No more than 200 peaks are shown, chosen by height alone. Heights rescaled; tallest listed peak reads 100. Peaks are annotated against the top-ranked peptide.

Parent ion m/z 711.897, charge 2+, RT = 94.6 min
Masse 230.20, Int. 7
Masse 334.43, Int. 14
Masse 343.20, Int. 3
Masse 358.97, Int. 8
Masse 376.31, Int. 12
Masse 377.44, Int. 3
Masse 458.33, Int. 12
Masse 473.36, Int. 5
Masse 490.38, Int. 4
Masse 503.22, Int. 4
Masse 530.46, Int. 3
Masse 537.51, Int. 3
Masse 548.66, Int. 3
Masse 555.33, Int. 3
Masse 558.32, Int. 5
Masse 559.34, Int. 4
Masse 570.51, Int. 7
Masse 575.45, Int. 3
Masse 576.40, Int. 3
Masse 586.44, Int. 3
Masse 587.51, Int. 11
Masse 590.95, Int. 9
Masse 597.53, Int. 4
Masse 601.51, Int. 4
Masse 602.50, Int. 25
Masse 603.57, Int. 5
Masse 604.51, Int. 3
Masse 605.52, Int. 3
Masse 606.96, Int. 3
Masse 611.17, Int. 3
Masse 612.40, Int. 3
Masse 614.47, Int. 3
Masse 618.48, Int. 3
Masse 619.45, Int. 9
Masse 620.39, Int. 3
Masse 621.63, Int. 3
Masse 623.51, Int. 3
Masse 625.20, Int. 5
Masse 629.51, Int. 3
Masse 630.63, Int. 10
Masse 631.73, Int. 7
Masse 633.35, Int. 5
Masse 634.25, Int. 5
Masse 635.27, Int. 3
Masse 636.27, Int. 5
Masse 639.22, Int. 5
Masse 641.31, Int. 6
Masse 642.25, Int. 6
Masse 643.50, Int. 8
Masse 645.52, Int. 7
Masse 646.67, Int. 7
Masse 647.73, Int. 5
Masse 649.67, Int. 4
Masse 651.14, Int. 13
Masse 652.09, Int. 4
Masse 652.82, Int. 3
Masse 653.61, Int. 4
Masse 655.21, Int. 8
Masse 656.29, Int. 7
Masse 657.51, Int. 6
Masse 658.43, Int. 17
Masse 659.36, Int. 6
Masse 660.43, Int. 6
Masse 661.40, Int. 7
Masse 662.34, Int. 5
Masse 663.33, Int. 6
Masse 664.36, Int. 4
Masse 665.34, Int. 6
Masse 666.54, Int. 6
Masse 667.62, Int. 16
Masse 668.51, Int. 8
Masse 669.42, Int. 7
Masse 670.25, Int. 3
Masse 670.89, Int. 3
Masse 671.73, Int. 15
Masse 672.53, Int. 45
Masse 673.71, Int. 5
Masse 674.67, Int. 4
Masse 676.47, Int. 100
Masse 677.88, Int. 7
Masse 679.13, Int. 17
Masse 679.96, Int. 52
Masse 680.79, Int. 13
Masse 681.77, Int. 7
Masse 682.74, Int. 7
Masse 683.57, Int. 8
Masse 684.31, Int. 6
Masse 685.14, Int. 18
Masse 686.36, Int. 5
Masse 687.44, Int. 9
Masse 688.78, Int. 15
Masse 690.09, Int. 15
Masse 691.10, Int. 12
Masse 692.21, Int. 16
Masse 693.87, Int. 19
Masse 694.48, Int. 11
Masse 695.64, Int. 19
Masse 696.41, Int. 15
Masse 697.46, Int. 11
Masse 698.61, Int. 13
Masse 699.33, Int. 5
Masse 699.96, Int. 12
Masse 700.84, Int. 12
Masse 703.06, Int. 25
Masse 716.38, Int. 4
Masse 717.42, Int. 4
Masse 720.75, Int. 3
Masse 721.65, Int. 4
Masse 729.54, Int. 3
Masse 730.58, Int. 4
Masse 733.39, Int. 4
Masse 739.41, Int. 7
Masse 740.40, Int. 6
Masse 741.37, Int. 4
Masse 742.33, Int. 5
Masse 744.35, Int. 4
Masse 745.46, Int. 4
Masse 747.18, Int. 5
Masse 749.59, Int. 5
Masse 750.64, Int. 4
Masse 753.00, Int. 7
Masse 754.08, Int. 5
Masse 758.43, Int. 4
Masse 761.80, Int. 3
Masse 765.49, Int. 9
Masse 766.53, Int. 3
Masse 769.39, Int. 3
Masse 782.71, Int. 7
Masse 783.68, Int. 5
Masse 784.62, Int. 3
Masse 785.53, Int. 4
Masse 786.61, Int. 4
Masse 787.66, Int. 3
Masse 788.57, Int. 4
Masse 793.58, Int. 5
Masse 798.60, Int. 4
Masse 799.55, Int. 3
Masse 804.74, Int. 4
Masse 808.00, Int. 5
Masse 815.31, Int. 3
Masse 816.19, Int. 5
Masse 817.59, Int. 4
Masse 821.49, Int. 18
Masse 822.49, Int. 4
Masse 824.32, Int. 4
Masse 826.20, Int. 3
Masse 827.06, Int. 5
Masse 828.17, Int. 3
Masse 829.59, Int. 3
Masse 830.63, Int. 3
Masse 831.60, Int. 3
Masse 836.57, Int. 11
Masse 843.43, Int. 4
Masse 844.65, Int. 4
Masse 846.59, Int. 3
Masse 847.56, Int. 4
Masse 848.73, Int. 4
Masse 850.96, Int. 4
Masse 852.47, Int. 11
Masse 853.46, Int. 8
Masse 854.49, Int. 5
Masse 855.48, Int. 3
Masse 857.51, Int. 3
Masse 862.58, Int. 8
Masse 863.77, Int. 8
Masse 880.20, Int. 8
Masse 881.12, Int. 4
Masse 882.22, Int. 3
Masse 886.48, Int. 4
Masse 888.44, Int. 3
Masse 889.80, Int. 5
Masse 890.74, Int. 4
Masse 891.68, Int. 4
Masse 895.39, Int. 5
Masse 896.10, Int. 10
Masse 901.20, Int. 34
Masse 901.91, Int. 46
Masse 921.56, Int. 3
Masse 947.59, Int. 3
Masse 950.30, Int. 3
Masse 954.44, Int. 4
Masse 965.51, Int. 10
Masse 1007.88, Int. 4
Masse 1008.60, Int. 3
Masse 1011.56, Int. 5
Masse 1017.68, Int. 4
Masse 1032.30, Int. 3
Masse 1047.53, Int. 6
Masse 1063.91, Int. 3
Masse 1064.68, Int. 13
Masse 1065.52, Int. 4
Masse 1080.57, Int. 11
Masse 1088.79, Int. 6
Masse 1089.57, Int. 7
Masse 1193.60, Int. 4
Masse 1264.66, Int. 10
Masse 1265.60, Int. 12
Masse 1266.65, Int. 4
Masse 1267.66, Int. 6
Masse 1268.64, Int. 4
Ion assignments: y1 +K[TMT6plex] (376.31), y3 +PE (602.50), y4 +Y (765.49), y5 +A (836.57), y6 +E (965.51), y7 +D (1080.57), b2 +[TMT6plex]-LD (458.33), b3 +E (587.51), b4 +A (658.43), b5 +Y (821.49), b7 +PE (1047.53), parent-H2O++ (703.06), y1 iso1 (377.44), y3 iso1 (603.57), b4 iso1 (659.36), y4 iso1 (766.53), b5 iso1 (822.49)
Peptide call: [TMT6plex]-LDEAYPEK[TMT6plex], likely, 80%

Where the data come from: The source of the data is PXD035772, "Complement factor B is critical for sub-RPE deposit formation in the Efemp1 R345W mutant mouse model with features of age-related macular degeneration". The biological material was derived from Mus musculus. The peptides result from digestion with trypsin. Tandem mass spectra were obtained on Orbitrap Fusion Lumos by means of CID fragmentation. Fragments were measured at unit resolution, so match them within 0.5 m/z.